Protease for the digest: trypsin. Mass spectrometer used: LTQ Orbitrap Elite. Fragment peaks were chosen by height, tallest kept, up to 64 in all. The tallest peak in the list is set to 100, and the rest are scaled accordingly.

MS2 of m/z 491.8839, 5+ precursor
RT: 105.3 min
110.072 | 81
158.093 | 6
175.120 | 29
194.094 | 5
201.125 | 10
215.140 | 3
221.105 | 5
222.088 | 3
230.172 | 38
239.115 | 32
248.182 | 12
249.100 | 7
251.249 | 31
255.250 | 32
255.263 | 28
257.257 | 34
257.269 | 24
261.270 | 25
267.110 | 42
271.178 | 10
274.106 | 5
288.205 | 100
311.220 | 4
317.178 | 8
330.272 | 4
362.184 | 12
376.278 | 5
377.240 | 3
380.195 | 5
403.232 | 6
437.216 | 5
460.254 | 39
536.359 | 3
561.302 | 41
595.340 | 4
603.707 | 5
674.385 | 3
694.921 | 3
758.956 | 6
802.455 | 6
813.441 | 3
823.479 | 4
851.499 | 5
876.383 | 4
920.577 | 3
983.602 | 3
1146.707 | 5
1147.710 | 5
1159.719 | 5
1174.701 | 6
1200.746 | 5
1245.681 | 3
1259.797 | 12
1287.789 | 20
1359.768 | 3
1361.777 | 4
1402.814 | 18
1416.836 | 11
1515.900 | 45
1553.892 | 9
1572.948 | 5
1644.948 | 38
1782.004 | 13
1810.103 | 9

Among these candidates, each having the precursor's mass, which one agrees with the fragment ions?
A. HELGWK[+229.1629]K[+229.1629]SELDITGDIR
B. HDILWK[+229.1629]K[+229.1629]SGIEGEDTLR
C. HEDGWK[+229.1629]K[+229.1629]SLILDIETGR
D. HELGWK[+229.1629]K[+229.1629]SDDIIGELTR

Candidate A.

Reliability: very strong, 99%
Peak identities:
ion	m/z
y1	175.120
y2	288.205
y3	403.232
y4	460.254
y5	561.302
y6	674.385
b2	267.110
b3	380.195
b4	437.216
b9	1553.892
b11	1782.004
y1-NH3	158.093
y2-NH3	271.178
b2-H2O	249.100
b3-H2O	362.184
a2	239.115
int(IT)	215.140
int(TGD)	274.106
imm H	110.072
intact tag	230.172